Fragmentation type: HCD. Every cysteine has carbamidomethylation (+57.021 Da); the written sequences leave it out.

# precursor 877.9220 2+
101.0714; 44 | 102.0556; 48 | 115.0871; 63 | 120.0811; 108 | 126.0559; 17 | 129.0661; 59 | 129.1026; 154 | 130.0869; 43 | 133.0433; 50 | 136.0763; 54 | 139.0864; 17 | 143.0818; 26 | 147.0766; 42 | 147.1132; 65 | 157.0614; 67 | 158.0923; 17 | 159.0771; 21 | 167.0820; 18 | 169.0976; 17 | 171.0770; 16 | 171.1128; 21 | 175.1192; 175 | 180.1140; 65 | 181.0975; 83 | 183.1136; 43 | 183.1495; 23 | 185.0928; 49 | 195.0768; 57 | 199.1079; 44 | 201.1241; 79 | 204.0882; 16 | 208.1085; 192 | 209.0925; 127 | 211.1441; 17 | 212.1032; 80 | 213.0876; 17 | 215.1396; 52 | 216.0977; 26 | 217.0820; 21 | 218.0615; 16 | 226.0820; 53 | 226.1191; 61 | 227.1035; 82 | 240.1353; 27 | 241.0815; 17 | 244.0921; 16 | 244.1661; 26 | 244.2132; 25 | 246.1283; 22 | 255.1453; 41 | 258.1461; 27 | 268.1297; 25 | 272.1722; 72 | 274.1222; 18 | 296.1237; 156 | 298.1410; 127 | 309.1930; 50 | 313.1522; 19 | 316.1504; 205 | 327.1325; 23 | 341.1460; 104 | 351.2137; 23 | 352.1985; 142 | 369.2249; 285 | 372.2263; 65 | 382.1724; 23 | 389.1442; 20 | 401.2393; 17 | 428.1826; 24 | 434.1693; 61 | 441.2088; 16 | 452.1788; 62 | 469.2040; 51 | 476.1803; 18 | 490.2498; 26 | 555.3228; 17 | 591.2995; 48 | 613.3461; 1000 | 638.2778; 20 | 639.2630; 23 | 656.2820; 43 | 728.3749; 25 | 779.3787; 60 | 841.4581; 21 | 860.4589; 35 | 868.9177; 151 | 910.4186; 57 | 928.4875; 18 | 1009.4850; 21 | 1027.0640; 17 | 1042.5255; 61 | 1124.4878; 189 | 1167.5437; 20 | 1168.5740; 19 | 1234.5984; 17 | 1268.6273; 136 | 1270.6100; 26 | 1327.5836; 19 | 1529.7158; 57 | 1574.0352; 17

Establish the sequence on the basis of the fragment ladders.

The precursor ion at m/z 877.9220 carries charge 2+, so its neutral mass is 1753.829 Da.

Take water plus a proton (19.018) as the start and read the y series from the C-terminus:
y1 175.1192: +156.1014 = R
y2 272.1722: +97.0530 = P
y3 369.2249: +97.0527 = P
y5 613.3461: +244.1212 = possibly F + P, or L/I + M
y6 728.3749: +115.0288 = D
y7 841.4581: +113.0832 = L/I
y8 928.4875: +87.0294 = S
y9 1042.5255: +114.0380 = N
y11 1268.6273: +226.1018 = possibly E + P
y ion 1529.7158: +261.0885 = possibly C(+57.02) + T, or M(+15.99) + N
Beyond the last y ion, up to the whole peptide (MH+): 225.12 = possibly P + Q

Here is the b series, read from the N-terminus and starting from a proton (1.007):
b2 226.1191: +225.1118 = possibly P + Q
b3 313.1522: +87.0331 = S

Given the precursor mass, the b ion at 313.1522 and the y ion at 1268.6273 break bonds that are 174.06 apart: maybe S + S

From these steps alone: <gap 225.1118>S<gap 174.06><gap 226.1018>NSLD<gap 244.1212>PPR. L = Leu or Ile.

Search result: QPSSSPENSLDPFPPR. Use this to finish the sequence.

QP weighs 225.111, for the gap of 225.1118.
SS weighs 174.064, for the gap of 174.06.
PE weighs 226.095, for the gap of 226.1018.
PF weighs 244.121, for the gap of 244.1212.
Whole peptide: calculated 1753.827 Da, measured 1753.829.

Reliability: firm
Fragment assignments: a(1) 101.07 | Imm-E 102.06 | Imm-F 120.08 | y(1)-NH3 158.09 | int PS-H2O 167.08 | y(1) 175.12 | int SL-H2O 183.11 | int PS 185.09 | int PE-CO 199.11 | int SL 201.12 | b(2)-H2O 208.11 | b(2)-NH3 209.09 | int DP 213.09 | int EN-CO 216.10 | int EN-H2O 226.08 | b(2) 226.12 | int PE 227.10 | int EN 244.09 | y(2)-NH3 255.15 | y(2) 272.17 | b(3)-NH3 296.12 | int SLD-H2O 298.14 | b(3) 313.15 | int SLD 316.15 | int PEN 341.15 | y(3)-H2O 351.21 | y(3)-NH3 352.20 | y(3) 369.22 | b(4)-H2O 382.17 | b(5)-H2O 469.20 | y(5) 613.35 | y(6) 728.37 | y(7) 841.46 | p-H2O(2+) 868.92 | y(8) 928.49 | y(9) 1042.53 | b(11)-H2O 1124.49 | y(11) 1268.63 | y(14) 1529.72